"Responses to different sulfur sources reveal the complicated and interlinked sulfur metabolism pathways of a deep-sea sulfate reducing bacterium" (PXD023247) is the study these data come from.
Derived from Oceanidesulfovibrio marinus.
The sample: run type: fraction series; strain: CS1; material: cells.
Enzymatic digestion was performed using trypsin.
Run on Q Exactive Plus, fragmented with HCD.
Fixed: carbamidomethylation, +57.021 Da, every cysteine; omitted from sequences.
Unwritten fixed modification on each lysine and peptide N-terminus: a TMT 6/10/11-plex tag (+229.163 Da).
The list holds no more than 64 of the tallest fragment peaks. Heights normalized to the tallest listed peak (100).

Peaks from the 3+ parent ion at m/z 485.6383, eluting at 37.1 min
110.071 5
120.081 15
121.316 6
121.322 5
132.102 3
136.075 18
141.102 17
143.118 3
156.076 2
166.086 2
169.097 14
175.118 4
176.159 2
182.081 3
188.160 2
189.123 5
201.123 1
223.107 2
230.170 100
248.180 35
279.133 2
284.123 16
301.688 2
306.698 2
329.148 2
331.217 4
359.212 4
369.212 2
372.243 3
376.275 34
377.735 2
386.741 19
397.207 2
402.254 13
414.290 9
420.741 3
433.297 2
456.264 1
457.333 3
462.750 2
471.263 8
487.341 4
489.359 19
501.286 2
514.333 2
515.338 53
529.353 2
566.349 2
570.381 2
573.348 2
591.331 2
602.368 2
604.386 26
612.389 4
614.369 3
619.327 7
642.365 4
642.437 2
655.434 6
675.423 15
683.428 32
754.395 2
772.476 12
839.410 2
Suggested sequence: TAIPAPADLK (0.99)
PTMs: only the fixed ones
Formula: C61[13C]8H117N13[15N]2O18
Precursor mass error: +1.4 ppm
Explained intensity: 67%
Backbone bonds with an ion: 9 of 9
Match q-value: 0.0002
Peak identities: internal-PA-CO at 141.102, internal-PA at 169.097, intact tag at 230.170, internal-PAD at 284.123, b1 at 331.217, y1 at 376.275, y5-H2O++ at 377.735, y5++ at 386.741, internal-PADL at 397.207, b2 at 402.254, a3 at 487.341, y2 at 489.359, b3 at 515.338, y3 at 604.386, b4 at 612.389, a5 at 655.434, y4 at 675.423, b5 at 683.428, y5 at 772.476